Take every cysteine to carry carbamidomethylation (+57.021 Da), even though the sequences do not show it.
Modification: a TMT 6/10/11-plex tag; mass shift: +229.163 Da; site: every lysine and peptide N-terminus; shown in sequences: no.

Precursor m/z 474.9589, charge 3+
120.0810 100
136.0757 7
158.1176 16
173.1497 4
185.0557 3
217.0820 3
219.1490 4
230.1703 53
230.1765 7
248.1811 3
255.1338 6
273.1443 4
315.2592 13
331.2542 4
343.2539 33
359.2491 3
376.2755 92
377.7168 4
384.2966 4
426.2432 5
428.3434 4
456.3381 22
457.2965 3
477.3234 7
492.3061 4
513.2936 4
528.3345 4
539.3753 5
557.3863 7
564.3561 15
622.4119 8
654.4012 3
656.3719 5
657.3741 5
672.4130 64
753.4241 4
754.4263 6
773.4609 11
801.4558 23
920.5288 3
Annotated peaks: 376.2755 is y1, 622.4119 is y3, 343.2539 is b1, 456.3381 is b2, 557.3863 is b3, 672.4130 is b4, 801.4558 is b5, 359.2491 is y1-NH3, 539.3753 is b3-H2O, 654.4012 is b4-H2O, 315.2592 is a1, 428.3434 is a2, 773.4609 is a5, 217.0820 is internal TD, 120.0810 is F immonium, 230.1703 is whole tag
Putative peptide: LITDEFVK (high, 99%)
Molecular formula: C61[13C]8H113N11[15N]2O18; Theoretical neutral mass: 1421.8536 Da; Precursor error: +0.9 ppm; Intensity explained: 77%; Backbone bonds with an ion: 6 of 7; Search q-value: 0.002; Order taken from the database: F6-V7

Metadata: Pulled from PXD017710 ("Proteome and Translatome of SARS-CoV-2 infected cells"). The sample originates from Homo sapiens. Conditions of this sample: run type: fraction series; material: cells; fraction: 5. Proteolysis was carried out with trypsin. The peptide ions were fragmented by HCD; the mass spectrometer was Q Exactive HF.